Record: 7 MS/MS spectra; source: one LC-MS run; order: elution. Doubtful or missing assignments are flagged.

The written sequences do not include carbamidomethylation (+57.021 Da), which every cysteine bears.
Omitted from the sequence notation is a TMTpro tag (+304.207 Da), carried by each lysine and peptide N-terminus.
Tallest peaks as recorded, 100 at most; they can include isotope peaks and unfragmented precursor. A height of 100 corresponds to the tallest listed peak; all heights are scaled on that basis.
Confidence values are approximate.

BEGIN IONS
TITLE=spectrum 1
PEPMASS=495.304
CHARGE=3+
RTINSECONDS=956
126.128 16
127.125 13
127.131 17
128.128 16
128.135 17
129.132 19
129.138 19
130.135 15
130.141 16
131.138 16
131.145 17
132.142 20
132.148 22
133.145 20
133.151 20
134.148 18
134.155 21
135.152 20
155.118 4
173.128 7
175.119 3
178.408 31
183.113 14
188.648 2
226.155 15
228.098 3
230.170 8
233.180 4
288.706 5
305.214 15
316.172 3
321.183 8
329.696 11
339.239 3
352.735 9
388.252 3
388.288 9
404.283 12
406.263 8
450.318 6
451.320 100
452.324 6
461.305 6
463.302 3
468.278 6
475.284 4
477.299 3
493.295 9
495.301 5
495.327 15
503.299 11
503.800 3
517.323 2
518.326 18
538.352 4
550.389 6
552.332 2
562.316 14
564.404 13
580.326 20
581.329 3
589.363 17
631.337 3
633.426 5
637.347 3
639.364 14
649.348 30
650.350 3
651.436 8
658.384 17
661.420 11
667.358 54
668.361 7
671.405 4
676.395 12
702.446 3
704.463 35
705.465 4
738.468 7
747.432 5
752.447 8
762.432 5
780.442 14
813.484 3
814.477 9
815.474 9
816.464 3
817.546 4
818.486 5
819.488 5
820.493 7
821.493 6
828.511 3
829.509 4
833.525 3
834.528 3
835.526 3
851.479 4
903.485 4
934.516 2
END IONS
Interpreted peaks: reporter at 126.128 | reporter at 127.125 | reporter at 127.131 | reporter at 128.128 | reporter at 128.135 | reporter at 129.132 | reporter at 129.138 | reporter at 130.135 | reporter at 130.141 | reporter at 131.138 | reporter at 131.145 | reporter at 132.142 | reporter at 132.148 | reporter at 133.145 | reporter at 133.151 | reporter at 134.148 | reporter at 134.155 | reporter at 135.152 | internal T(-18.01)V-CO at 155.118 | internal T(-18.01)V at 183.113 | intact tag at 305.214 | y4++ at 352.735 | b1 at 406.263 | y1 at 451.320 | y1 isotope at 452.324 | b2-H2O at 475.284 | b2 at 493.295 | prec+++ at 495.301 | y2 at 550.389 | a3 at 552.332 | b3-H2O at 562.316 | b3 at 580.326 | b3 isotope at 581.329 | y3 at 633.426 | a4 at 639.364 | b4-H2O at 649.348 | b4-H2O isotope at 650.350 | b4 at 667.358 | b4 isotope at 668.361 | y4 at 704.463 | y4 isotope at 705.465 | a5 at 752.447 | b5-H2O at 762.432 | b5 at 780.442 | y5 at 817.546 | b6 at 851.479 | b7 at 934.516
Likeliest peptide: TSSSLAT(-18.01)VK (0.90)
Calculated monoisotopic mass: 1482.8903 Da; Backbone bonds with an ion: 8 of 8

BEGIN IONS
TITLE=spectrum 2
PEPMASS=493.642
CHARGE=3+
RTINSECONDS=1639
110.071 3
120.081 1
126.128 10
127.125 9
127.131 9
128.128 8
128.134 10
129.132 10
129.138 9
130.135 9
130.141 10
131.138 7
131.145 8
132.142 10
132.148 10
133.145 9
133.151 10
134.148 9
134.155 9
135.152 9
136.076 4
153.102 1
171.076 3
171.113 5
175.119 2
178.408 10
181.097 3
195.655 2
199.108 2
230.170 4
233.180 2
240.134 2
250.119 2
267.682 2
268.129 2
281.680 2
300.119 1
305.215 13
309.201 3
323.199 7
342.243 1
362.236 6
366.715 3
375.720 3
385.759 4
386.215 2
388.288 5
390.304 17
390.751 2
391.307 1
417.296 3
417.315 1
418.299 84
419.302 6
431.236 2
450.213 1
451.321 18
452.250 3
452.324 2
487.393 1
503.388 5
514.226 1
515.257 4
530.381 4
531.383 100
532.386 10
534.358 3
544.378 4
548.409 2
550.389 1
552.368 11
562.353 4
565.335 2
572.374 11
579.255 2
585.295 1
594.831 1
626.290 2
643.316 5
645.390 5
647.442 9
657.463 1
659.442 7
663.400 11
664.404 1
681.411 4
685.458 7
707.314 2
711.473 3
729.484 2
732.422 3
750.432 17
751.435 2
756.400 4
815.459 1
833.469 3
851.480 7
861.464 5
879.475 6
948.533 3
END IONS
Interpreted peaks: reporter at 126.128 | reporter at 127.125 | reporter at 127.131 | reporter at 128.128 | reporter at 128.134 | reporter at 129.132 | reporter at 129.138 | reporter at 130.135 | reporter at 130.141 | reporter at 131.138 | reporter at 131.145 | reporter at 132.142 | reporter at 132.148 | reporter at 133.145 | reporter at 133.151 | reporter at 134.148 | reporter at 134.155 | reporter at 135.152 | internal PT-CO at 171.113 | internal PT-H2O at 181.097 | internal PT at 199.108 | y2-H2O++ at 267.682 | internal TSE(-18.01) at 300.119 | intact tag at 305.215 | y3-H2O++ at 323.199 | y4-H2O++ at 366.715 | y4++ at 375.720 | a1 at 390.304 | a1 isotope at 391.307 | b1 at 418.299 | b1 isotope at 419.302 | y1 at 451.321 | y1 isotope at 452.324 | a2 at 503.388 | b2 at 531.383 | b2 isotope at 532.386 | y2-H2O at 534.358 | y2 at 552.368 | y3-H2O at 645.390 | y3 at 663.400 | y3 isotope at 664.404 | b4-H2O at 711.473 | b4 at 729.484 | y4-H2O at 732.422 | y4 at 750.432 | y4 isotope at 751.435 | y5-H2O at 833.469 | y5 at 851.480 | y6 at 948.533
Likeliest peptide: ILPTSE(-18.01)TK (0.40); else ILPTS(-18.01)ETK (0.35); else ILPTSET(-18.01)K (0.15)
The doubt is over which residue is modified.

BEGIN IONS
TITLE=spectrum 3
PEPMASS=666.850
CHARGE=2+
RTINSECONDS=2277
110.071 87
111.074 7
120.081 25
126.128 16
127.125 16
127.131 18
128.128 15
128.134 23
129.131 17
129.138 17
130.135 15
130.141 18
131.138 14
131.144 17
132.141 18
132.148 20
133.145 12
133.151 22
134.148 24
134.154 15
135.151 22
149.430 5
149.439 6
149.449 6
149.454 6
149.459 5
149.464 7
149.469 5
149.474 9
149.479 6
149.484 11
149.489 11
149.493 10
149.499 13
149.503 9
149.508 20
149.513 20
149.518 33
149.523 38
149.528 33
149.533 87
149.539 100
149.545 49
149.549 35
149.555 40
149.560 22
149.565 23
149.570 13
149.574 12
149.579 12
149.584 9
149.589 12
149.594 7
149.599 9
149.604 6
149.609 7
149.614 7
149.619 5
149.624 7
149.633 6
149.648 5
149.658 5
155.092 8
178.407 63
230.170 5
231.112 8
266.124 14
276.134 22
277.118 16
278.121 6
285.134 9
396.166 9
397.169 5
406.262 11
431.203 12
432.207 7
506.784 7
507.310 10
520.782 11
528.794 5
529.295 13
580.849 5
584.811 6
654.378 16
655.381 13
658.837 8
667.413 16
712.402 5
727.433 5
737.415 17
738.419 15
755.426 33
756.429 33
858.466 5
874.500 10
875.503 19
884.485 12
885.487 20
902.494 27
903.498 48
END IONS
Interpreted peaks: immonium H at 110.071 | immonium H isotope at 111.074 | immonium F at 120.081 | reporter at 126.128 | reporter at 127.125 | reporter at 127.131 | reporter at 128.128 | reporter at 128.134 | reporter at 129.131 | reporter at 129.138 | reporter at 130.135 | reporter at 130.141 | reporter at 131.138 | reporter at 131.144 | reporter at 132.141 | reporter at 132.148 | reporter at 133.145 | reporter at 133.151 | reporter at 134.148 | reporter at 134.154 | reporter at 135.151 | y2-H2O at 276.134 | y2-NH3 at 277.118 | y2-NH3 isotope at 278.121 | b1 at 406.262 | y3 at 431.203 | y3 isotope at 432.207 | b2 at 507.310 | b3 at 654.378 | b3 isotope at 655.381 | a4 at 727.433 | b4-H2O at 737.415 | b4-H2O isotope at 738.419 | b4 at 755.426 | a5 at 874.500 | b5-H2O at 884.485 | b5 at 902.494
Likeliest peptide: TTFTFHQF (0.65)

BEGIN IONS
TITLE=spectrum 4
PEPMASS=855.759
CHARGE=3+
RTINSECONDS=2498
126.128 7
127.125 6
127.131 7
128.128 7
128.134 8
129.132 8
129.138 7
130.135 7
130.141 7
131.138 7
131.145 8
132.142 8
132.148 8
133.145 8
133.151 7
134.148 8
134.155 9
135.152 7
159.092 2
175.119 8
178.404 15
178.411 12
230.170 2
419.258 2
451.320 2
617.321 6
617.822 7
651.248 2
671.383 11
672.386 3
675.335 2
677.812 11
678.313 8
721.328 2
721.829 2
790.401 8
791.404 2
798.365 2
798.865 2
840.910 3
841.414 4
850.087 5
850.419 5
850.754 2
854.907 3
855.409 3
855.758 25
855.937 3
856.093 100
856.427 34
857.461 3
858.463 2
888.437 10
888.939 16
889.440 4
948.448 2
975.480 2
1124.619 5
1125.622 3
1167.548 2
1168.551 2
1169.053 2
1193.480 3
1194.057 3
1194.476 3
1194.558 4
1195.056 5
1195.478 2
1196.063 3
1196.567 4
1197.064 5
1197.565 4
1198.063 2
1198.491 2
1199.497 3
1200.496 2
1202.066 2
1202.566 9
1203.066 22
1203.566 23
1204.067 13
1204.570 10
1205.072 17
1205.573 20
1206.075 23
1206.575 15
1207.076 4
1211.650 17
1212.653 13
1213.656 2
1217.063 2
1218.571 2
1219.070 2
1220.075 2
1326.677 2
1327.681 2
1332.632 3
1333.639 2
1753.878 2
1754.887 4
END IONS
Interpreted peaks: reporter at 126.128 | reporter at 127.125 | reporter at 127.131 | reporter at 128.128 | reporter at 128.134 | reporter at 129.132 | reporter at 129.138 | reporter at 130.135 | reporter at 130.141 | reporter at 131.138 | reporter at 131.145 | reporter at 132.142 | reporter at 132.148 | reporter at 133.145 | reporter at 133.151 | reporter at 134.148 | reporter at 134.155 | reporter at 135.152 | immonium W at 159.092 | y1 at 175.119 | b1 at 419.258 | y7 at 671.383 | y7 isotope at 672.386 | b4 at 790.401 | b4 isotope at 791.404 | prec-NH3+++ at 850.087 | prec-NH3+++ isotope at 850.419 | prec-NH3+++ 2nd isotope at 850.754 | prec+++ at 855.758 | y8 at 857.461 | y8 isotope at 858.463 | y17++ at 888.437 | y17++ isotope at 888.939 | y17++ 2nd isotope at 889.440 | b6 at 975.480 | y11 at 1124.619 | y11 isotope at 1125.622 | y12 at 1211.650 | y12 isotope at 1212.653 | y12 2nd isotope at 1213.656 | y13 at 1326.677 | y13 isotope at 1327.681
Likeliest peptide: NQQDGQLEDSPGLWPGAGTIR with a sodium ion in place of a proton (+21.982 Da); the site is not settled (0.90)

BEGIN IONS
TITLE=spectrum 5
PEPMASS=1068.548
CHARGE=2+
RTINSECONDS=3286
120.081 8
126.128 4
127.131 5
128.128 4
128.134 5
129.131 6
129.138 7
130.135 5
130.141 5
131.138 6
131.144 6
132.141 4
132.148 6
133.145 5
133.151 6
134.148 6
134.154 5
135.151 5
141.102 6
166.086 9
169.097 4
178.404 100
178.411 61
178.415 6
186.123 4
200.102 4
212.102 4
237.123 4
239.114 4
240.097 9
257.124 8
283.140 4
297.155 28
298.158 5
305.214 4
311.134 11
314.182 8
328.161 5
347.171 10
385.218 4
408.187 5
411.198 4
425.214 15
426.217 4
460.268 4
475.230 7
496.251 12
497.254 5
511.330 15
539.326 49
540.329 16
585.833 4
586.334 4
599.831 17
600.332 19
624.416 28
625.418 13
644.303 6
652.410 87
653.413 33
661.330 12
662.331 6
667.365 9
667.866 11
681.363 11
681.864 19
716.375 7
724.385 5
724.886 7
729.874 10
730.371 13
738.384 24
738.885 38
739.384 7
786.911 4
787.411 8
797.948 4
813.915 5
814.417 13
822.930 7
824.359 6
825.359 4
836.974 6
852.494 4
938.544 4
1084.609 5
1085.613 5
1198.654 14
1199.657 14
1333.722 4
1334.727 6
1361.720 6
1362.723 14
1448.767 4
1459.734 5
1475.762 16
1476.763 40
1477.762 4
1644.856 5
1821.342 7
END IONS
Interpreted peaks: immonium F at 120.081 | reporter at 126.128 | reporter at 127.131 | reporter at 128.128 | reporter at 128.134 | reporter at 129.131 | reporter at 129.138 | reporter at 130.135 | reporter at 130.141 | reporter at 131.138 | reporter at 131.144 | reporter at 132.141 | reporter at 132.148 | reporter at 133.145 | reporter at 133.151 | reporter at 134.148 | reporter at 134.154 | reporter at 135.151 | y1 at 166.086 | y2 at 237.123 | internal NPA at 283.140 | internal PAQ at 297.155 | internal PAQ isotope at 298.158 | intact tag at 305.214 | internal AQQ at 328.161 | y3-H2O at 347.171 | internal NPAQ at 411.198 | internal PAQQ at 425.214 | internal PAQQ isotope at 426.217 | y4-H2O at 475.230 | internal PAQQA at 496.251 | internal PAQQA isotope at 497.254 | a2 at 511.330 | b2 at 539.326 | b2 isotope at 540.329 | b8++ at 599.831 | b8++ isotope at 600.332 | a3 at 624.416 | a3 isotope at 625.418 | y6-NH3 at 644.303 | b3 at 652.410 | b3 isotope at 653.413 | y6 at 661.330 | y6 isotope at 662.331 | b9++ at 681.363 | b10-NH3++ at 729.874 | b10-NH3++ isotope at 730.371 | b10++ at 738.384 | b10++ isotope at 738.885 | b10++ 2nd isotope at 739.384 | b11++ at 786.911 | b12-NH3++ at 813.915 | b7 at 1084.609 | b7 isotope at 1085.613 | b8 at 1198.654 | b8 isotope at 1199.657 | a9 at 1333.722 | a9 isotope at 1334.727 | b9 at 1361.720 | b10 at 1475.762
Likeliest peptide: PHLPSTFNYNPAQQAF (0.99)
Calculated monoisotopic mass: 2135.0761 Da; Backbone bonds with an ion: 9 of 15

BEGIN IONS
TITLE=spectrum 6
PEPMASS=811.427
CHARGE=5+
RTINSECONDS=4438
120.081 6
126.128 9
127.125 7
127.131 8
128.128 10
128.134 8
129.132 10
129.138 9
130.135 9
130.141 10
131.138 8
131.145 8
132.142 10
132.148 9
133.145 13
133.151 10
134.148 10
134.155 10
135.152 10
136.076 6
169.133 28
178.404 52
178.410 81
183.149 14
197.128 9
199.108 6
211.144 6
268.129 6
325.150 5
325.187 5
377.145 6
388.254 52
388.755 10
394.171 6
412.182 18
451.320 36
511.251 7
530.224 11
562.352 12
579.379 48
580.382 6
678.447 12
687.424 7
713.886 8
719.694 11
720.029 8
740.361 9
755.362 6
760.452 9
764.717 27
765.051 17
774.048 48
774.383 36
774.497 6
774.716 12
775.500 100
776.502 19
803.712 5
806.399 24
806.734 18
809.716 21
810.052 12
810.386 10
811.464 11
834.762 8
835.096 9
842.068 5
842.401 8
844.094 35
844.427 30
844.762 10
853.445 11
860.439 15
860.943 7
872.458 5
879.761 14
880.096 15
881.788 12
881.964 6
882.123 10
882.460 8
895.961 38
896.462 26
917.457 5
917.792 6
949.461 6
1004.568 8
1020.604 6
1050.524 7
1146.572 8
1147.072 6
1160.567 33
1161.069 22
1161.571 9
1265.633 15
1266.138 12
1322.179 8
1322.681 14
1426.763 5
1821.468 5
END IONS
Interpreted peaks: immonium F at 120.081 | reporter at 126.128 | reporter at 127.125 | reporter at 127.131 | reporter at 128.128 | reporter at 128.134 | reporter at 129.132 | reporter at 129.138 | reporter at 130.135 | reporter at 130.141 | reporter at 131.138 | reporter at 131.145 | reporter at 132.142 | reporter at 132.148 | reporter at 133.145 | reporter at 133.151 | reporter at 134.148 | reporter at 134.155 | reporter at 135.152 | immonium Y at 136.076 | internal PVQ at 325.187 | y4++ at 388.254 | y4++ isotope at 388.755 | y1 at 451.320 | internal PPDGY at 530.224 | y2-NH3 at 562.352 | y2 at 579.379 | y2 isotope at 580.382 | y3 at 678.447 | b10++ at 713.886 | b18+++ at 755.362 | b4 at 760.452 | y4 at 775.500 | y4 isotope at 776.502 | b19+++ at 809.716 | b19+++ isotope at 810.052 | b19+++ 2nd isotope at 810.386 | b20+++ at 842.068 | b20+++ isotope at 842.401 | b21+++ at 879.761 | b21+++ isotope at 880.096 | b22+++ at 917.457 | b22+++ isotope at 917.792 | b14++ at 949.461 | b6 at 1020.604 | b10 at 1426.763
Likeliest peptide: LENVLFGPHDCSH(+15.99)APPDGYPIIPTSGSVPVQK (0.70)

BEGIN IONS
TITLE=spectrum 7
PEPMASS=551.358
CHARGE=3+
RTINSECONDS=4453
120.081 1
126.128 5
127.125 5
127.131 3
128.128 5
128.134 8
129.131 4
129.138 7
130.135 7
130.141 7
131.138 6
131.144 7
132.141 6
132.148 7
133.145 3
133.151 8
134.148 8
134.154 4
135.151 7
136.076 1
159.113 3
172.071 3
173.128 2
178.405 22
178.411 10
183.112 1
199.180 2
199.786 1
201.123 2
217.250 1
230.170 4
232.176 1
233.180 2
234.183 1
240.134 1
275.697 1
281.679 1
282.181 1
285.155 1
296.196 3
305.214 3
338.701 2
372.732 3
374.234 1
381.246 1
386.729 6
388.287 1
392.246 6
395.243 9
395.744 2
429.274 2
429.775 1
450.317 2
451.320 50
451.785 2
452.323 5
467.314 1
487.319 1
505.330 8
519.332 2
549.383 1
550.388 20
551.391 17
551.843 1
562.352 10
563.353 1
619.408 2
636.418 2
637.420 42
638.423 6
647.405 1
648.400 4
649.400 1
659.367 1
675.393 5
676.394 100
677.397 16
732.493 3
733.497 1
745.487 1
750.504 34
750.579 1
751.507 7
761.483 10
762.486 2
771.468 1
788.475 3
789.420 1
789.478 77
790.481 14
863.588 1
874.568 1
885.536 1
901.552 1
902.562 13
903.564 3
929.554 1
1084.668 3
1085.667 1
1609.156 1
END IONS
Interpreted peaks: reporter at 126.128 | reporter at 127.125 | reporter at 127.131 | reporter at 128.128 | reporter at 128.134 | reporter at 129.131 | reporter at 129.138 | reporter at 130.135 | reporter at 130.141 | reporter at 131.138 | reporter at 131.144 | reporter at 132.141 | reporter at 132.148 | reporter at 133.145 | reporter at 133.151 | reporter at 134.148 | reporter at 134.154 | reporter at 135.151 | internal GN at 172.071 | internal LS-CO at 173.128 | internal LS-H2O at 183.112 | internal LS at 201.123 | y2++ at 275.697 | internal LGN at 285.155 | intact tag at 305.214 | b1 at 392.246 | y1 at 451.320 | y1 isotope at 452.323 | b2-H2O at 487.319 | b2 at 505.330 | b3 at 562.352 | b3 isotope at 563.353 | y3-H2O at 619.408 | y3 at 637.420 | y3 isotope at 638.423 | a4 at 648.400 | a4 isotope at 649.400 | b4-NH3 at 659.367 | b4 at 676.394 | b4 isotope at 677.397 | y4-H2O at 732.493 | y4-H2O isotope at 733.497 | y4 at 750.504 | y4 isotope at 751.507 | a5 at 761.483 | a5 isotope at 762.486 | b5-H2O at 771.468 | b5 at 789.478 | b5 isotope at 790.481 | y5 at 863.588 | a6 at 874.568 | b6-NH3 at 885.536 | b6 at 902.562 | b6 isotope at 903.564 | b8-H2O at 1084.668 | b8-H2O isotope at 1085.667
Likeliest peptide: SLGNLILSVK (0.99)
Calculated monoisotopic mass: 1651.0529 Da; Backbone bonds with an ion: 9 of 9

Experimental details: The sample analysed here came from Homo sapiens. Proteolysis: trypsin. The instrument in this experiment was Orbitrap Fusion Lumos; ions were fragmented by HCD.